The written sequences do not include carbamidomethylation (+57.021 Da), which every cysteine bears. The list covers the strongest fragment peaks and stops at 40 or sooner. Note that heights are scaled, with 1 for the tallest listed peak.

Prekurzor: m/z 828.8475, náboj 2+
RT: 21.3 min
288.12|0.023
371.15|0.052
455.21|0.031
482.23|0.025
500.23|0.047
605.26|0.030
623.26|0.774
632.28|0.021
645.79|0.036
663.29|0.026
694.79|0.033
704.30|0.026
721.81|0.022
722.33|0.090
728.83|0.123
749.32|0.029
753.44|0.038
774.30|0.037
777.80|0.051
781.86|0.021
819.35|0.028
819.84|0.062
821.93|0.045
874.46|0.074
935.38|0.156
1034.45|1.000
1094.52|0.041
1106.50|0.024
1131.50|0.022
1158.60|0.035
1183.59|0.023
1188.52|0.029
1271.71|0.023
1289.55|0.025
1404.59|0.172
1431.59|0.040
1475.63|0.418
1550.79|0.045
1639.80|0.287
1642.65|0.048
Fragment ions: 371.15 -> int. PGTD | 605.26 -> y6-18 | 623.26 -> y6 | 721.81 -> y14^2 | 722.33 -> y7 | 749.32 -> b7 | 935.38 -> b9 | 1034.45 -> b10 | 1131.50 -> b11 | 1188.52 -> b12 | 1404.59 -> b14 | 1475.63 -> b15
First choice: VDDNPAHGEVPGTDAY, probability 99%
Mods: none; Elemental formula: C70H101N19O28; Theoretical neutral mass: 1655.7063 Da; Share of listed intensity explained: 68%; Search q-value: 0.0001; Source protein: Uncharacterized protein (PDIGIT_LOCUS12873, A0A9W4XT57); Species: Periconia digitata; Cleavage: one end was not made by the enzyme

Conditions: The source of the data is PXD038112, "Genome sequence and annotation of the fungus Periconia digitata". The sample under study is from Periconia digitata. Mycelium ground in liquid nitrogen, sequential Tris/NaCl/urea/guanidine extraction, reduction, alkylation, trypsin digestion, C18 cleanup; nanoUHPLC timsTOF Pro PASEF DDA, Aurora C18 column, 57 min gradient. Proteins were proteolysed with trypsin. Measurements were performed with timsTOF Pro as the instrument.